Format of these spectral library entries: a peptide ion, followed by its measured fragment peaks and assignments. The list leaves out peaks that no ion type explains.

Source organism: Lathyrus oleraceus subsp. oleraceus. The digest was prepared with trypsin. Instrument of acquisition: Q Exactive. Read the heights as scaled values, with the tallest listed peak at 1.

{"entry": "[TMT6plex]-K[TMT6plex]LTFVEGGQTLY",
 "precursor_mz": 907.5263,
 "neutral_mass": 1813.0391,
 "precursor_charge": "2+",
 "mass": [120.081, 136.076, 182.081, 187.144, 215.139, 230.170, 295.166, 344.157, 559.433, 587.428, 672.519, 700.512, 760.448, 773.566, 783.547, 801.559, 920.635, 930.616, 948.627, 1019.703, 1047.697, 1148.750, 1176.744, 1233.759, 1262.787, 1290.782, 1390.846, 1400.833, 1418.843, 1501.877],
 "int": [0.028, 0.039, 0.055, 0.287, 0.073, 0.348, 0.038, 0.023, 0.132, 0.368, 0.119, 0.132, 0.038, 0.060, 0.028, 0.714, 0.730, 0.037, 1.000, 0.428, 0.779, 0.194, 0.989, 0.566, 0.115, 0.675, 0.325, 0.033, 0.440, 0.273],
 "ann": ["imm(F)", "imm(Y)", "y1", "internal LT-28", "internal LT", "whole tag", "y2", "internal GGQT", "a1", "b1", "a2", "b2", "b10^2+", "a3", "b3-18", "b3", "a4", "b4-18", "b4", "a5", "b5", "a6", "b6", "b7", "a8", "b8", "a9", "b9-18", "b9", "b10-18"]}
ID confidence: 99%

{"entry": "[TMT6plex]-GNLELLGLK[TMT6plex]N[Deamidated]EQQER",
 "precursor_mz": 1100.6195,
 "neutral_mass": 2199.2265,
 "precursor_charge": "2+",
 "mass": [112.087, 158.092, 175.119, 230.170, 240.098, 258.108, 259.197, 287.135, 287.191, 304.161, 373.240, 401.234, 415.192, 473.292, 486.323, 514.319, 528.367, 560.279, 615.367, 626.333, 643.359, 671.311, 672.301, 689.321, 728.451, 756.445, 786.338, 787.323, 804.350, 869.521, 926.551, 1092.111, 1331.709, 1444.803, 1511.916],
 "int": [0.027, 0.042, 0.224, 0.404, 0.036, 0.054, 0.040, 0.033, 0.106, 0.037, 0.059, 0.180, 0.040, 0.033, 0.122, 0.120, 0.028, 0.151, 0.117, 0.031, 0.495, 0.074, 0.032, 1.000, 0.072, 0.286, 0.040, 0.062, 0.257, 0.123, 0.148, 0.035, 0.108, 0.054, 0.085],
 "ann": ["imm(R-17)", "y1-17", "y1", "whole tag", "internal EQ-18", "internal EQ", "a1", "y2-17", "b1", "y2", "a2", "b2", "y3-17", "internal K[TMT6plex]N[Deamidated]", "a3", "b3", "internal GLK[TMT6plex]", "y4", "a4", "b4-17", "b4", "y5-18", "y5-17", "y5", "a5", "b5", "y6-18", "y6-17", "y6", "b6", "b7", "prec-17^2+", "y9", "y10", "b10"]}
ID confidence: 99%